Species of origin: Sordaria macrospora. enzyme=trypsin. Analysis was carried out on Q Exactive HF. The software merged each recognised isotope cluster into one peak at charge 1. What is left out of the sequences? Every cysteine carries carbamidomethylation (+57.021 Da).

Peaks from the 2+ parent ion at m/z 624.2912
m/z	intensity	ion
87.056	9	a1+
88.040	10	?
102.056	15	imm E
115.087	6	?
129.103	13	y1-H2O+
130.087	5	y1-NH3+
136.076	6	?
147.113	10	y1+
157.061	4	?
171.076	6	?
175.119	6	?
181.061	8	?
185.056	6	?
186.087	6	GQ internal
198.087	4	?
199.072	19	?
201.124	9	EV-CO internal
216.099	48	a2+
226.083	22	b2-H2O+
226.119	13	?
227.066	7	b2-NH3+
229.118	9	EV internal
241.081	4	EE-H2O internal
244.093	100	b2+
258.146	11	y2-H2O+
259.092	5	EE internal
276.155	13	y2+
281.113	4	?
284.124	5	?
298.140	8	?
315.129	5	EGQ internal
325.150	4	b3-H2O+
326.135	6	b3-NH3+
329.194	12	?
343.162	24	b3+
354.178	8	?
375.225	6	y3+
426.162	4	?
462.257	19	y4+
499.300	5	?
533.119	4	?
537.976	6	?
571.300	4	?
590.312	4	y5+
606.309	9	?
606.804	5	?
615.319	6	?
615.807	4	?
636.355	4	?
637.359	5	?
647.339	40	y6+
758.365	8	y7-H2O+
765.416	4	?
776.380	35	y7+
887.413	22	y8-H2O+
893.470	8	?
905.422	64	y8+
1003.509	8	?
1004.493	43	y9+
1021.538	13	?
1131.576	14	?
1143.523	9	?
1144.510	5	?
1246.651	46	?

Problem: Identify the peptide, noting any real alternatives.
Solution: NEVEEGQSVEK [99%]